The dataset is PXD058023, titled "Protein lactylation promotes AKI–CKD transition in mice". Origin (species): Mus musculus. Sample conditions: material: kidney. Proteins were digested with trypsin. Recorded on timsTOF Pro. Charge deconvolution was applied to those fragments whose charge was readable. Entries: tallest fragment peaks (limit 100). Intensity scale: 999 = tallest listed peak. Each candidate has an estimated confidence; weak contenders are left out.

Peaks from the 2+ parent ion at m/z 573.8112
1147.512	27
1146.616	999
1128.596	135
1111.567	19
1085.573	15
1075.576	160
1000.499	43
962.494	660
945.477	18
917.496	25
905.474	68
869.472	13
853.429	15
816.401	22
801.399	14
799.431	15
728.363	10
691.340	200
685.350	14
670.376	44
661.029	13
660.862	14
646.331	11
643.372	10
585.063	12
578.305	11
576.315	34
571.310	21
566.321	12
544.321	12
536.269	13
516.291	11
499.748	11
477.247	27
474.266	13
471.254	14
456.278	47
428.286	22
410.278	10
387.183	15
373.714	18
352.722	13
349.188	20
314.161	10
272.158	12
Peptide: AIGK[+86.0368]DVQAMK - 0.90
Modified residues: hydroxyisobutyrylation on K4 | Chemical formula: C49H87N13O16S | Precursor mass error: -3.1 ppm
Labelled peaks: internal GK[+86.0368] 272.158, y3 349.188, internal GK[+86.0368]D 387.183, a4 428.286, b4 456.278, y4 477.247, b5 571.310, y5 576.315, b6 670.376, y6 691.340, b8 869.472, y7 905.474, y8-NH3 945.477, y8 962.494, b9 1000.499, y9 1075.576, precursor 1146.616